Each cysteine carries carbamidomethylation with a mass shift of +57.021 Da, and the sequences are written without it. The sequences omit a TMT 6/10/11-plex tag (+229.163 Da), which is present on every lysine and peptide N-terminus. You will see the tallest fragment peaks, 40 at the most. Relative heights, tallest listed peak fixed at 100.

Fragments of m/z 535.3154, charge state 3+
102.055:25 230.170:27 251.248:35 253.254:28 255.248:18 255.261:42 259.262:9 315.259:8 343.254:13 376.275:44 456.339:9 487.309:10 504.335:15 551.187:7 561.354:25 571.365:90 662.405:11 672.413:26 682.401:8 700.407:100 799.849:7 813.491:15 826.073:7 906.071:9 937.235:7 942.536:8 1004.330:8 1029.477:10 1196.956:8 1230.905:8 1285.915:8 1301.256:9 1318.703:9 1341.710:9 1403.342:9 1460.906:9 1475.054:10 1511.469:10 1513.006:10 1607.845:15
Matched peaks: 376.275 y1 | 504.335 y2 | 561.354 y3 | 662.405 y4 | 343.254 b1 | 456.339 b2 | 571.365 b3 | 700.407 b4 | 813.491 b5 | 942.536 b6 | 487.309 y2-NH3 | 682.401 b4-H2O | 315.259 a1 | 672.413 a4 | 102.055 imm. E | 230.170 tag ion
Shortlist:
1. LLDELETGQK, 99%
Error: +0.6 ppm
Bond coverage: 9 of 9
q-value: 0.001
Neutral mass: 1602.924 Da
Residues the ladder does not order: none

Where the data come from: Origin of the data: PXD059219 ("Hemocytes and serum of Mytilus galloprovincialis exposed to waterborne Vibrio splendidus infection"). Organism: Mytilus galloprovincialis. The sample: run type: fraction series; material: hemocytes; tmt mix: 5 control and 5 Vibrio splendidus infected pools; fraction: high pH fraction 4. The protease used was trypsin. These spectra were measured on LTQ Orbitrap Elite.